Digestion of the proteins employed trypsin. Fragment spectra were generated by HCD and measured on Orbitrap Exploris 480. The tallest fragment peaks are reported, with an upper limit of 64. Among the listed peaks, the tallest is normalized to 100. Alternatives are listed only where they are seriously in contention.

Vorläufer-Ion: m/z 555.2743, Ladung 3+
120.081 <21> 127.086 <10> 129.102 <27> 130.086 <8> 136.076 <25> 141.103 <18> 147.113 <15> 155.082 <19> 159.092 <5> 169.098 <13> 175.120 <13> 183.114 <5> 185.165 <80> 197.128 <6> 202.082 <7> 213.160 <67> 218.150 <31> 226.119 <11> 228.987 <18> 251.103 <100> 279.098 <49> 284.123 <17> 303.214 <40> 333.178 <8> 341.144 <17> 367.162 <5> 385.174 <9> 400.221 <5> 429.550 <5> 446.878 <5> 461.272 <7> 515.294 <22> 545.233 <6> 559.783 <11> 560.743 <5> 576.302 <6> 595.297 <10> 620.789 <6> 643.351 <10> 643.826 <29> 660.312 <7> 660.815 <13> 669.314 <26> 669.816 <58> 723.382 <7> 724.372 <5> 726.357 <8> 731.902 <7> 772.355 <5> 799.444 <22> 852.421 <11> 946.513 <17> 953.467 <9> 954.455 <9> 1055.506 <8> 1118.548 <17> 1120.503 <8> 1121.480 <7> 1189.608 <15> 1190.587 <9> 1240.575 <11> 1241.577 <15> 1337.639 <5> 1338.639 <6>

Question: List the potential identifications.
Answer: DYVPAGDFGVQPDKR, 99%

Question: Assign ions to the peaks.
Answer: {"175.120": "y1", "303.214": "y2", "515.294": "y4", "643.351": "y5", "799.444": "y7", "400.221": "y7(2+)", "946.513": "y8", "1118.548": "y10", "559.783": "y10(2+)", "1189.608": "y11", "595.297": "y11(2+)", "643.826": "y12(2+)", "279.098": "b2", "251.103": "a2", "226.119": "int PAG", "341.144": "int QPD", "545.233": "int PAGDFG", "120.081": "F immonium", "136.076": "Y immonium"}

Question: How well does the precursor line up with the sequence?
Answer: The mass error is +0.5 ppm, as the calculated m/z is 555.2740.

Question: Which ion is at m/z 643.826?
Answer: The peak at m/z 643.826 is assigned to y12(2+), which represents the last 12 residues (PAGDFGVQPDKR), charge 2+.

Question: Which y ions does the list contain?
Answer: y1, y2, y4, y5, y7, y8, y10, y11 and y12.

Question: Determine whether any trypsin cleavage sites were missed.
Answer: Missed after K14; count 1.